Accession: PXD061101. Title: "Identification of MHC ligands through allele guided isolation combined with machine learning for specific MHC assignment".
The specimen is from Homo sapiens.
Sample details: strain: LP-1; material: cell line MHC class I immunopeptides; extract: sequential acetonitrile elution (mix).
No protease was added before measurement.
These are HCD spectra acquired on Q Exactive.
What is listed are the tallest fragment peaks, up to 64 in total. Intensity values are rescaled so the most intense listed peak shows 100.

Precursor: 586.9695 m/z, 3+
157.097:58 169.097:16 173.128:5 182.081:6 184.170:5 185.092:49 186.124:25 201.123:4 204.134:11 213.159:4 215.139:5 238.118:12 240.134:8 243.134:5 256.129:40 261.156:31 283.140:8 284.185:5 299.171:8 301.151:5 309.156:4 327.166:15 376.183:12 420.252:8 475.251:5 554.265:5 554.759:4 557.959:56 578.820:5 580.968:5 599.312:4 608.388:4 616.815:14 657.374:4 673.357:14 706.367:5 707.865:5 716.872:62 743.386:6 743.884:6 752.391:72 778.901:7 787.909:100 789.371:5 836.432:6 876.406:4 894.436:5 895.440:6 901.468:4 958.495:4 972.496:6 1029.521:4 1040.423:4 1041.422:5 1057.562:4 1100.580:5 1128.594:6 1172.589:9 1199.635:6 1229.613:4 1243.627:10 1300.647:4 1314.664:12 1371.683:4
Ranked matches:
  SPAASISRLSGEQVDGKG, 99%
PTMs: none
Formula: C72H123N23O28
Theoretical neutral mass: 1757.8908 Da
Share of listed intensity explained: 79%
From protein: Frizzled-6 (FZD6, O60353)
Precursor neutral mass: 1757.887 Da
Annotation:
y16^2+: 787.909
y15^2+: 752.391
y14^2+: 716.872
a2: 157.097
y17^3+: 557.959
b2: 185.092
b3: 256.129
y3: 261.156
y2-18: 186.124
internal PA: 169.097
b4: 327.166
y13^2+: 673.357
y12^2+: 616.815
y4: 376.183
b3-18: 238.118
y2: 204.134
internal PAA: 240.134
a4: 299.171
y16-18^2+: 778.901
y15-17^2+: 743.884
y17^2+: 836.432
y15-18^2+: 743.386
y8: 789.371
y14-18^2+: 707.865
prec-18^3+: 580.968
internal DGK: 301.151
internal SI-28: 173.128
y5: 475.251
internal SI: 201.123
y9: 876.406
b4-18: 309.156